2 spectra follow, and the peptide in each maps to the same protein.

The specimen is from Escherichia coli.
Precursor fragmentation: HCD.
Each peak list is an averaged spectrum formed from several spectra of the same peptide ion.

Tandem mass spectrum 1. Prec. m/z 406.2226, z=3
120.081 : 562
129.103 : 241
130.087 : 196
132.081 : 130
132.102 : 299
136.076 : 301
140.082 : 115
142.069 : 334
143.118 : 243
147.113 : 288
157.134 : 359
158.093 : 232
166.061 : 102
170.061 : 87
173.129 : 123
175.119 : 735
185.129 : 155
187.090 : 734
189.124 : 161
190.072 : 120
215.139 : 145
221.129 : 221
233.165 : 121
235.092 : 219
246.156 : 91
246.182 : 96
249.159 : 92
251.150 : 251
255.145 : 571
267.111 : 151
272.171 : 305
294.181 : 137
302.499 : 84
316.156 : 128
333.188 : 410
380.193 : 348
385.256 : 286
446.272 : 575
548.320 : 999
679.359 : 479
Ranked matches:
1. ALLENTELSAR | 99%
Interpreted peaks: 175.12 [y1+] | 446.27 [y4+] | 333.19 [y3+] | 157.13 [a2+] | 158.09 [y1-NH3+] | 185.13 [b2+] | 246.16 [y2+]

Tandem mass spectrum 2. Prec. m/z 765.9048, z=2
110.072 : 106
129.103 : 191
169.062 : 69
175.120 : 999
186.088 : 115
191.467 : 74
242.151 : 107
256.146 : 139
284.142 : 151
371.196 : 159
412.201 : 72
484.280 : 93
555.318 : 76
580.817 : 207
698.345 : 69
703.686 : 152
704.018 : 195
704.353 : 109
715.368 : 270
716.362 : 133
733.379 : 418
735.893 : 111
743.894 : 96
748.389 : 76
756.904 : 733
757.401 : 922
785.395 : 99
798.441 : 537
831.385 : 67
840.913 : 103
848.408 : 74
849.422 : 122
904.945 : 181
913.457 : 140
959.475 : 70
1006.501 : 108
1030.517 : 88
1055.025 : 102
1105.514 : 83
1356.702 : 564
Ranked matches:
1. AAVELAKDWRTDR | 99%
Interpreted peaks: 175.12 [y1+] | 757.40 [prec-NH3++] | 756.90 [prec-H2O++] | 1356.70 [b12+] | 798.44 [b8+] | 733.38 [y5+] | 715.37 [y5-H2O+] | 580.82 [y9++] | 371.20 [b4+] | 716.36 [y5-H2O+ iso1] | 242.15 [b3+] | 484.28 [b5+] | 1030.52 [y8-NH3+] | 555.32 [b6+] | 848.41 [y6+] | 959.48 [y7-NH3+] | 831.39 [y6-NH3+]

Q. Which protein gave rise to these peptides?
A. ATP-dependent protease subunit HslV (hslV, P0A7B8).

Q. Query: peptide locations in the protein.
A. AAVELAKDWRTDR (75-87), ALLENTELSAR (136-146).

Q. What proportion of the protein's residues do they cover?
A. The coverage comes to 24 of 176 residues, or 14%.